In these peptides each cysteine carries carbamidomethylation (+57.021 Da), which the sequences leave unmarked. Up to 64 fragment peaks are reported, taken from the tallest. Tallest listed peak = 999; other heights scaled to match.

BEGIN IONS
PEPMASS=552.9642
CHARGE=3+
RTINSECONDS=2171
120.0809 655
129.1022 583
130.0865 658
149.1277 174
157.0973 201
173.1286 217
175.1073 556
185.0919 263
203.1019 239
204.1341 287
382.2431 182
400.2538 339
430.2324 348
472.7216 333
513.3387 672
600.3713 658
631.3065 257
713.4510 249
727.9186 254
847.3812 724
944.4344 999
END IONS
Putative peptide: TVKVTAIPSENSPEGK (confidence 90%)
Mods: none
Theoretical neutral mass: 1655.8730 Da
Error: -1.4 ppm
Share of listed intensity explained: 69%
Cleavages seen: 6 of 15
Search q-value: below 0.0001
Precursor neutral mass: 1655.871 Da
Residues whose order the peaks leave open: T1-A6, S9-E10, N11-S12, P13-E14, G15-K16
Ions assigned:
* 944.4344 = y9
* 847.3812 = y8
* 130.0865 = y1-NH3
* 600.3713 = b6
* 129.1022 = y1-H2O
* 430.2324 = y4
* 400.2538 = internal-KVTA
* 472.7216 = y9²⁺
* 204.1341 = y2
* 185.0919 = internal-PS
* 631.3065 = y6
* 713.4510 = b7
* 173.1286 = a2
* 157.0973 = internal-PS-CO

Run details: This one is from Microbacterium sp. Sample conditions: strain: Viu2A. Proteolysis: trypsin. Spectra were acquired on Q Exactive HF.